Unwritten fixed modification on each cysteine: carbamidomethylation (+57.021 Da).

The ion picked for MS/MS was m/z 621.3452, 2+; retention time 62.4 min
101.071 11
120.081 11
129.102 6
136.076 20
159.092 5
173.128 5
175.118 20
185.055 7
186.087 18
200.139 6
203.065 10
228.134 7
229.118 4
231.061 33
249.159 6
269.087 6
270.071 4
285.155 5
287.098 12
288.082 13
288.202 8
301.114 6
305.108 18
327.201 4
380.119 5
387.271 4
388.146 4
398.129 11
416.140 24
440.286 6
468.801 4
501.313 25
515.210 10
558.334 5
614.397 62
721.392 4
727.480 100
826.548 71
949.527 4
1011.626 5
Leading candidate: DDGQVILNVIR
Match confidence: almost certain
PTMs: none
Monoisotopic mass: 1240.6776 Da
Precursor error: -1.4 ppm
Share of listed intensity explained: 79%
From protein: Uncharacterized protein LOC116308077 (LOC116308077, A0A6P8J941)
Position in protein: 1071-1081
Peaks accounted for: imm. Q at 101.071; y1 at 175.118; internal-GQ at 186.087; internal-QV-CO at 200.139; a2 at 203.065; internal-QV at 228.134; b2 at 231.061; b3-H2O at 270.071; internal-GQV at 285.155; b3 at 288.082; y2 at 288.202; internal-DGQ at 301.114; internal-LNV at 327.201; y3 at 387.271; a4 at 388.146; b4-H2O at 398.129; b4 at 416.140; internal-VILN at 440.286; y4 at 501.313; b5 at 515.210; y5 at 614.397; y6 at 727.480; y7 at 826.548; y9 at 1011.626

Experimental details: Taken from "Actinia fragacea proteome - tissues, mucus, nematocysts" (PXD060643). The sample under study is from Actinia fragacea. Recorded for this sample: material: nematocysts; extract: SDT buffer protein extract, trypsin digest. Protease used: trypsin. Spectra from Q Exactive HF.